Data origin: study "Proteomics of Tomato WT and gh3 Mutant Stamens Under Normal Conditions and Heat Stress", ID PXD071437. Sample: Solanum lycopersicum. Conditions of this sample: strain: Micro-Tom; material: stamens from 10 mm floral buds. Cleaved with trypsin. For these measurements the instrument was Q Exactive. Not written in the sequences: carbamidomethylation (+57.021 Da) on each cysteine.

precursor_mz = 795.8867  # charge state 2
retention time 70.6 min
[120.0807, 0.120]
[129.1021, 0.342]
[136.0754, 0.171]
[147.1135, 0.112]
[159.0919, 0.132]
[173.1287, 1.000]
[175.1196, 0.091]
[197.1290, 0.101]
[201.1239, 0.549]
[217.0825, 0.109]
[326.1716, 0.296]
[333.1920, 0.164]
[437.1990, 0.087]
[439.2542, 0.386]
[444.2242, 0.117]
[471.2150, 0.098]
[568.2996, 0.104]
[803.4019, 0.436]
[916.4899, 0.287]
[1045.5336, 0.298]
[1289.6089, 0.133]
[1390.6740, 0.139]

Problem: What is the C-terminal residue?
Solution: The residue is lysine (K).

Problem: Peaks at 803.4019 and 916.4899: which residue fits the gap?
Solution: For a gap of 113.0880, the match is leucine or isoleucine (L/I), with residue mass 113.0841.

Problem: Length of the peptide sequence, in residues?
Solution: Its length is 13 residues.

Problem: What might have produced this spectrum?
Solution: SLTDEEINDLQWK (99%)

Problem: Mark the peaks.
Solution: [(173.1287, "a2"), (201.1239, "b2"), (803.4019, "y6"), (129.1021, "y1-18"), (1045.5336, "y8"), (916.4899, "y7"), (333.1920, "y2"), (1390.6740, "y11"), (1289.6089, "y10"), (159.0919, "immonium W"), (444.2242, "y3-17"), (147.1135, "y1"), (217.0825, "TD internal")]

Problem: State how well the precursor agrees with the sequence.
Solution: Theoretical m/z = 795.8859, thus error = +1.0 ppm.